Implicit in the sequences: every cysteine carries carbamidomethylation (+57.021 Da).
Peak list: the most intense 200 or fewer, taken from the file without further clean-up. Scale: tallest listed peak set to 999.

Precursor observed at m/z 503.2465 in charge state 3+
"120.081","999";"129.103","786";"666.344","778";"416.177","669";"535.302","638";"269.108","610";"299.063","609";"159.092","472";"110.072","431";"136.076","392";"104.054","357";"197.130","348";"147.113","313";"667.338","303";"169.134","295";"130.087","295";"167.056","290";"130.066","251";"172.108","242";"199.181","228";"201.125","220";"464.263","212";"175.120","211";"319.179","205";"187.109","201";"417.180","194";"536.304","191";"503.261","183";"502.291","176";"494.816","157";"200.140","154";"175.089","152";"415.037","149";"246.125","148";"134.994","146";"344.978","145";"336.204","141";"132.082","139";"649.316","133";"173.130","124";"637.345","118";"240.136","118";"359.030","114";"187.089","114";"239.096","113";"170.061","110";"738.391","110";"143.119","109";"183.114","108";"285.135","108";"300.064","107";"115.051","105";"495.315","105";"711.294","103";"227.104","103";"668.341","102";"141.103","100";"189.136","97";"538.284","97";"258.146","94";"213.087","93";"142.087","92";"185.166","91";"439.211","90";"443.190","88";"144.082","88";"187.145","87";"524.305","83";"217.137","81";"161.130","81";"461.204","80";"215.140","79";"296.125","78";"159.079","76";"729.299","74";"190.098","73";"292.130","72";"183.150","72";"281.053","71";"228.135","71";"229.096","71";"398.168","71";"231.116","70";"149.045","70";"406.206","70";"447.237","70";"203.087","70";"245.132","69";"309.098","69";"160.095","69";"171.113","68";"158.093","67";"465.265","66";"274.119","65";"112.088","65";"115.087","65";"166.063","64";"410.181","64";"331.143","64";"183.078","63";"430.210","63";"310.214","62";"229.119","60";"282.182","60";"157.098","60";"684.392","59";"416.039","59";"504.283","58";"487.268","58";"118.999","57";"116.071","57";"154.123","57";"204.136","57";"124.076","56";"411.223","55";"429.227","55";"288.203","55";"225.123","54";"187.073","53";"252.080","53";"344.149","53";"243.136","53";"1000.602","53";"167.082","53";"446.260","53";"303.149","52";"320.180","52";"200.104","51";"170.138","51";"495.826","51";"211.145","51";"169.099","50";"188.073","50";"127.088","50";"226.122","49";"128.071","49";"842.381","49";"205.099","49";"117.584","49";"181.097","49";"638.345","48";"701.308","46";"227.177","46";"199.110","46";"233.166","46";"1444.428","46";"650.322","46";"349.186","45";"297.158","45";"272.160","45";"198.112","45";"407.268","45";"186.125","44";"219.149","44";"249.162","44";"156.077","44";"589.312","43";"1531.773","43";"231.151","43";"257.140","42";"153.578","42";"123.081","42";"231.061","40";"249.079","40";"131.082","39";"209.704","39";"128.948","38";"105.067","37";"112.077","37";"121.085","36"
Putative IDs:
#1 MHFPDTLMAQFR[Methyl] (very likely, 85%)
Error: +4.3 ppm
Explained intensity: 31%
Backbone bonds with an ion: 8 of 11
Observed mass: 1506.718 Da
Stretches of unproven order: M1-H2, P4-T6
Matched peaks:
* 104.054 = immonium M
* 110.072 = immonium H
* 120.081 = immonium F
* 121.085 = immonium F isotope
* 172.108 = y1-NH3
* 189.136 = y1
* 269.108 = b2
* 319.179 = y2-NH3
* 320.180 = y2-NH3 isotope
* 331.143 = int MAQ
* 336.204 = y2
* 398.168 = b3-H2O
* 416.177 = b3
* 417.180 = b3 isotope
* 447.237 = y3-NH3
* 461.204 = int FPDT
* 464.263 = y3
* 465.265 = y3 isotope
* 535.302 = y4
* 536.304 = y4 isotope
* 649.316 = y5-NH3
* 650.322 = y5-NH3 isotope
* 666.344 = y5
* 701.308 = a6
* 711.294 = b6-H2O
* 729.299 = b6

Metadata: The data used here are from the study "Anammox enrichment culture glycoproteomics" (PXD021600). Organisms in this study: Candidatus Kuenenia stuttgartensis and Candidatus Brocadia sapporoensis. Sample details: material: enrichment culture biomass. Digestion: trypsin. Note that the data were acquired on Q Exactive with HCD fragmentation.